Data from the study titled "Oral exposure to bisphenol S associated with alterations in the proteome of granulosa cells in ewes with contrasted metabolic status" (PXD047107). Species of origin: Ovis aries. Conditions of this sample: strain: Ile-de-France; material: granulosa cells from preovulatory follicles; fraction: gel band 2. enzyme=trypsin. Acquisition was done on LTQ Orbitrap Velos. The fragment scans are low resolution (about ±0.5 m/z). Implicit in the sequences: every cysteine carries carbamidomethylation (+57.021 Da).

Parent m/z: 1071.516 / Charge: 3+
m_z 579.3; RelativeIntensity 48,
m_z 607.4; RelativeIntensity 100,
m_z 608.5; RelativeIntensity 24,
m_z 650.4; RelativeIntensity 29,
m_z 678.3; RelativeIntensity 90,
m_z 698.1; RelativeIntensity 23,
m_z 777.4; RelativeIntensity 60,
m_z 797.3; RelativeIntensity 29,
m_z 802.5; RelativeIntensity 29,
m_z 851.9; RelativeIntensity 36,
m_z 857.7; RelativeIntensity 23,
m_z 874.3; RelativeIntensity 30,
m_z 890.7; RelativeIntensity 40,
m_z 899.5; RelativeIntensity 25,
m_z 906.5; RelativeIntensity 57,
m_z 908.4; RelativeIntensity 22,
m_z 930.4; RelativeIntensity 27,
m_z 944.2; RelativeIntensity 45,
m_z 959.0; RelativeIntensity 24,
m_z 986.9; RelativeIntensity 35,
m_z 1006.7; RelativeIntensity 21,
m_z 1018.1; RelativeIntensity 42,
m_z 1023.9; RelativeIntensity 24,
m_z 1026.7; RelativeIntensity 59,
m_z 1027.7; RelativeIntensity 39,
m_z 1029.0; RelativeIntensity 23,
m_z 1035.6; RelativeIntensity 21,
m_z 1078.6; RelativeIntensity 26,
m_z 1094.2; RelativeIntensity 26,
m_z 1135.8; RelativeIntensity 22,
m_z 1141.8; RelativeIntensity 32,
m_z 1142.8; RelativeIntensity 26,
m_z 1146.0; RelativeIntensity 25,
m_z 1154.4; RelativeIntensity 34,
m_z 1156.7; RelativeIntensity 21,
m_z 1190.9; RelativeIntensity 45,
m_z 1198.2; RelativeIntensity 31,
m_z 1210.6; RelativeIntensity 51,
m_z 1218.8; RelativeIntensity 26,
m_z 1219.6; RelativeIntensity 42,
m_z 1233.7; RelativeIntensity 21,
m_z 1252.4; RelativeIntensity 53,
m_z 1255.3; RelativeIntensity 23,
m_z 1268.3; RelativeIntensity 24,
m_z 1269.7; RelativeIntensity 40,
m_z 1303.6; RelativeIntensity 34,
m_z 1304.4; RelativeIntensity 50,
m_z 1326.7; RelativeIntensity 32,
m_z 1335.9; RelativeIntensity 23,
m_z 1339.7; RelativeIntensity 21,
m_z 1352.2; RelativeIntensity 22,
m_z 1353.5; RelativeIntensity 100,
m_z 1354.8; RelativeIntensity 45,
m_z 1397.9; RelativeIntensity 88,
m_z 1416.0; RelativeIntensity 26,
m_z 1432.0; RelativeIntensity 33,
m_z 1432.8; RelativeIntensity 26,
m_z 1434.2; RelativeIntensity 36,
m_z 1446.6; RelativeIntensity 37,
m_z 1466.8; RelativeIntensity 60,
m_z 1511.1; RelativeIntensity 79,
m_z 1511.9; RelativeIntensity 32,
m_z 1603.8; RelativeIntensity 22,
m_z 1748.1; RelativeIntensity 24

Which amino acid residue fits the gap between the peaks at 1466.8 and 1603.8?
The separation is 137.0, consistent with histidine (H) at residue mass 137.1.

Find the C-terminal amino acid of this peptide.
Lysine, symbol K.

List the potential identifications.
[Gln->pyro-Glu]-QQTEHAVEGDCDIHVLKQDGQFSVLFTK (99%)

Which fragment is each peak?
b12 or b24^2	1353.5
y5 or b5	607.4
b6	678.3
y12	1397.9
y13	1511.1
b13	1466.8
b7	777.4
y9	1026.7
b8	906.5
y11	1269.7
y9 13C	1027.7
b15^2	851.9
b23^2 or y23^2	1303.6
y20^2	1154.4
y10	1141.8
y13 13C	1511.9
y15^2	874.3
a6	650.4
b14^2	802.5
y16^2	930.4
b19^2	1094.2
b10	1078.6
y10 13C	1142.8
y21^2	1218.8
b16-H2O^2	899.5
y22^2	1268.3
b16^2	908.4
b14	1603.8

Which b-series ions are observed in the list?
b6, b7, b8, b10, b13, b14, b15, b16 and b19.

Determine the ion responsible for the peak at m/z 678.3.
The ion b6 gives the peak at m/z 678.3; it corresponds to the first 6 residues (QQTEHA), charge 1+.

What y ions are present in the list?
y9, y10, y11, y12, y13, y15, y16, y20, y21 and y22.

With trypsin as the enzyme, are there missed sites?
Yes, 1; the enzyme did not cut after K17.